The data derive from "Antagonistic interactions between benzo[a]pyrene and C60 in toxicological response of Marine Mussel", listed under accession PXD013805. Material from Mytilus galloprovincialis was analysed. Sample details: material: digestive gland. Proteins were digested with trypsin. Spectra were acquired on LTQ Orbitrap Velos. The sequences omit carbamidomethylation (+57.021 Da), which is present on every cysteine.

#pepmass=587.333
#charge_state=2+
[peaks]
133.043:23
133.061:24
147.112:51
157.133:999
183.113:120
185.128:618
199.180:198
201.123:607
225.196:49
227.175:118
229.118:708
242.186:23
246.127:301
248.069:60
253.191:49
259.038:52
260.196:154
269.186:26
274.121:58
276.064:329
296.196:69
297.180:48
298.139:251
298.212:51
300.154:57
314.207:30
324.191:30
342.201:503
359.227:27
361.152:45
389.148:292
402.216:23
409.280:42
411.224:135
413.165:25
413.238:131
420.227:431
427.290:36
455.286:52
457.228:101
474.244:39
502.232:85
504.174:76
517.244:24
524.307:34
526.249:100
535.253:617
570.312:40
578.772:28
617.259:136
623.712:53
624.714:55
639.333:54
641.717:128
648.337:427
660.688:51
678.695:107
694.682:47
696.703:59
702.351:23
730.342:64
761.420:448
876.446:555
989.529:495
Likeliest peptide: AILDLIDCIK (confident, 99%)
Theoretical neutral mass: 1172.6475 Da | Matched intensity: 79% | Cleavages seen: 8 of 9 | From protein: Plastin-3 (MGAL_10B016256, A0A8B6C763) | Protein positions: 543-552 | Organism: Mytilus galloprovincialis | Observed mass: 1172.651 Da | Residues the ladder does not order: A1-I2
Peak annotations:
  133.04 imm. C(cam)
  147.11 y1
  157.13 a2
  185.13 b2
  199.18 internal IL-CO
  201.12 internal LD-CO
  227.18 internal IL
  229.12 internal LD
  242.19 y2-H2O
  246.13 internal CI-CO
  248.07 internal DC-CO
  260.20 y2
  274.12 internal CI
  276.06 internal DC
  298.21 b3
  342.20 internal ILD
  389.15 internal IDC
  402.22 y3-H2O
  413.24 b4
  420.23 y3
  455.29 internal ILDL
  457.23 internal DLID
  502.23 internal LIDC
  517.24 y4-H2O
  535.25 y4
  648.34 y5
  761.42 y6
  876.45 y7
  989.53 y8